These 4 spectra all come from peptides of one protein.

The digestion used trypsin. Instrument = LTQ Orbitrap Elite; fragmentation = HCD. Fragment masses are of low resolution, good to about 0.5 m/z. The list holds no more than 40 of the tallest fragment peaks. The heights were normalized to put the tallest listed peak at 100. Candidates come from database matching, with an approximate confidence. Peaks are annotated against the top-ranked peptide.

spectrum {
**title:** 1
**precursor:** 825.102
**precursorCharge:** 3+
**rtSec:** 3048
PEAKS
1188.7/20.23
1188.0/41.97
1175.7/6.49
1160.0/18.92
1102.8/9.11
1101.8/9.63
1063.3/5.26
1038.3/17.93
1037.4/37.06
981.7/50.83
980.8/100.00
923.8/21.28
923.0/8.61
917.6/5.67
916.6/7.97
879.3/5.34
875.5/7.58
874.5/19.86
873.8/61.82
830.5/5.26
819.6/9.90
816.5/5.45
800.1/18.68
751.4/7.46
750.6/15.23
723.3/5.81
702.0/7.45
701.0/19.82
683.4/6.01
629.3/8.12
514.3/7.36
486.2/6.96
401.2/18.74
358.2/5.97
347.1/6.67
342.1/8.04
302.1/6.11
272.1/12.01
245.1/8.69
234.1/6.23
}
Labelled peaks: 234.1: y2, 347.1: y3, 916.6: y9, 701.0: y13 2+, 750.6: y14 2+, 800.1: y15 2+, 873.8: y16 2+, 923.0: y17 2+, 980.8: y18 2+, 1037.4: y19 2+, 1101.8: y20 2+, 1188.0: y22 2+, 272.1: b3, 401.2: b4, 514.3: b5, 629.3: b6, 486.2: a5, 917.6: y9 isotope
Best hit: VGDEIDVFVVRVNDGEGNVLLSK (prob. 99%)

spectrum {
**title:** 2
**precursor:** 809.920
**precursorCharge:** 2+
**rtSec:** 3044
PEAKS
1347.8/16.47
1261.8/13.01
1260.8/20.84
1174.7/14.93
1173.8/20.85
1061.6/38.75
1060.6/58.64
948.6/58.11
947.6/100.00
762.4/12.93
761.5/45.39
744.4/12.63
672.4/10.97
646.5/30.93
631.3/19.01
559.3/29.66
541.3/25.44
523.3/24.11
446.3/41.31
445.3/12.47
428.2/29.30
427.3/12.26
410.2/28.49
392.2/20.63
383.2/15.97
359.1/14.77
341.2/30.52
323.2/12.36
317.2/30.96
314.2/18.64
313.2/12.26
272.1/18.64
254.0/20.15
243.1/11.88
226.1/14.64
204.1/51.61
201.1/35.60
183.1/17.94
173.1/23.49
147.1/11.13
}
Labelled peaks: 147.1: y1, 204.1: y2, 317.2: y3, 446.3: y4, 646.5: y6, 761.5: y7, 947.6: y8, 1060.6: y9, 1173.8: y10, 1260.8: y11, 1347.8: y12, 201.1: b2, 272.1: b3, 359.1: b4, 672.4: b7, 744.4: y7-NH3, 183.1: b2-H2O, 254.0: b3-H2O, 341.2: b4-H2O, 428.2: b5-H2O, 541.3: b6-H2O, 173.1: a2, 559.3: b6 or y5, 762.4: y7 isotope, 948.6: y8 isotope, 1061.6: y9 isotope, 1174.7: y10 isotope, 1261.8: y11 isotope
Best hit: EAASSLIWDSIEIGK (prob. 99%)

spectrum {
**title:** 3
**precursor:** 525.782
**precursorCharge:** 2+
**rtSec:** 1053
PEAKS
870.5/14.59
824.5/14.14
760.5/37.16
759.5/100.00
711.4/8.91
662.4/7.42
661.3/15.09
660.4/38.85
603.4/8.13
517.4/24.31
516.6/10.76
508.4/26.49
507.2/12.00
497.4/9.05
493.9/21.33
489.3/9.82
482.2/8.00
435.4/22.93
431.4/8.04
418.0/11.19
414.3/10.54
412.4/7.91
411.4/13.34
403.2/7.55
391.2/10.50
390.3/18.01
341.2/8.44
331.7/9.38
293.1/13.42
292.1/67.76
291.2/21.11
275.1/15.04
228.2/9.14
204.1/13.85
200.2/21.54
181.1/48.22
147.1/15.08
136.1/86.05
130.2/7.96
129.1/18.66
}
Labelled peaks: 147.1: y1, 204.1: y2, 291.2: y3, 390.3: y4, 489.3: y5, 603.4: y6, 660.4: y7, 759.5: y8, 292.1: b2, 391.2: b3, 129.1: y1-H2O, 870.5: y9-NH3, 275.1: b2-NH3
Best hit: YQVGNVVSGK (prob. 99%)

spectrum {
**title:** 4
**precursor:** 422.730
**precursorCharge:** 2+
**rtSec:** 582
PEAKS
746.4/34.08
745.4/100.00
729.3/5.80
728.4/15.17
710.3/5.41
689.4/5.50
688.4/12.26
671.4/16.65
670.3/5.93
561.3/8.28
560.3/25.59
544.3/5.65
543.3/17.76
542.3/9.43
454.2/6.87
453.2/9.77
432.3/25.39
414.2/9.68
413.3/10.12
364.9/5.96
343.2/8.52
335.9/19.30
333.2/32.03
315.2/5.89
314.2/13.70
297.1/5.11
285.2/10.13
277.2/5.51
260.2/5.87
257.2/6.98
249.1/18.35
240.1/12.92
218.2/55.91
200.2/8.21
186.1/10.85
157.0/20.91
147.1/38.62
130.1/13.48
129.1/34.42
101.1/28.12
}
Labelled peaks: 147.1: y1, 218.2: y2, 333.2: y3, 432.3: y4, 560.3: y5, 688.4: y6, 745.4: y7, 157.0: b2, 285.2: b3, 413.3: b4, 200.2: y2-H2O, 542.3: y5-H2O, 543.3: y5-NH3, 671.4: y6-NH3, 335.9: y6-H2O 2+, 728.4: y7-NH3, 129.1: a2, 257.2: a3, 544.3: y5-NH3 isotope, 561.3: y5 isotope, 689.4: y6 isotope, 729.3: y7-NH3 isotope, 746.4: y7 isotope
Best hit: VGQQVDAK (prob. 99%)

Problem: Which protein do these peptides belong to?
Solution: 4-hydroxy-3-methylbut-2-enyl diphosphate reductase (ispH, B8I2T6, Ruminiclostridium cellulolyticum).

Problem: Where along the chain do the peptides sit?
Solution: VGDEIDVFVVRVNDGEGNVLLSK (348-370), EAASSLIWDSIEIGK (463-477), YQVGNVVSGK (558-567), VGQQVDAK (607-614).

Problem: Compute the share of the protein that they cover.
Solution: Sequence coverage is 8% (56 of 672 residues).